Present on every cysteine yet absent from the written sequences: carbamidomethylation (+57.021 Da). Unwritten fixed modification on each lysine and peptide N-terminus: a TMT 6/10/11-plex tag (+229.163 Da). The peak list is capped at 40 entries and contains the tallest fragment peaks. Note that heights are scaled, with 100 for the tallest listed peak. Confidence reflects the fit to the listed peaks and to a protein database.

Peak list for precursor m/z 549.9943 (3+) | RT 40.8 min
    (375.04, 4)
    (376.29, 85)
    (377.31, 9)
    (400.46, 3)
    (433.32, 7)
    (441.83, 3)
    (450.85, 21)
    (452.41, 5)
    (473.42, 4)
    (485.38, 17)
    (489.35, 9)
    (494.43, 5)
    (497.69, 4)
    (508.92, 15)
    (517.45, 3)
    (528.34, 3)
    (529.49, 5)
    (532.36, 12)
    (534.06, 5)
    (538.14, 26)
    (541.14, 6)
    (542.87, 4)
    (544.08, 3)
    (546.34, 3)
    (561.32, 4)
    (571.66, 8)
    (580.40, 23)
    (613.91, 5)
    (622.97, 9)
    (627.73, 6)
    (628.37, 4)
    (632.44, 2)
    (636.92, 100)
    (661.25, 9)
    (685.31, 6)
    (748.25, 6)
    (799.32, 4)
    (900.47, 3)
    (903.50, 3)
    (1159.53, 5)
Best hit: ITLQNTSDGIK
Probability correct: 99%
Elemental formula: C66[13C]8H128N16[15N]2O23
Calculated mass: 1646.9609 Da
Mass error: +0.1 ppm
Order taken from the database: I1-Q4, D8-G9
Peak identities:
376.29  y1+
377.31  y1+ iso1
441.83  b6-H2O++
450.85  b6++
485.38  b7-H2O++
489.35  y2+
494.43  b7++
528.34  y3-H2O+
542.87  b8-H2O++
571.66  b9-H2O++ or b9-NH3++
580.40  b9++
627.73  b10-H2O++
636.92  b10++
661.25  y4+
685.31  b4+
748.25  y5+
799.32  b5+
900.47  b6+
1159.53  b9+

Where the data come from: The sample derives from Homo sapiens. The sample: material: cells (streptavidin-enriched proximity-labeled proteins); genotype: doxycycline-inducible AT1R-APEX overexpression; extract: biotin-streptavidin enrichment; method: TMT multiplexed labeling, Orbitrap. The digesting enzyme was trypsin. Fragment ions were generated by CID. Fragment masses are of low resolution, good to about 0.5 m/z.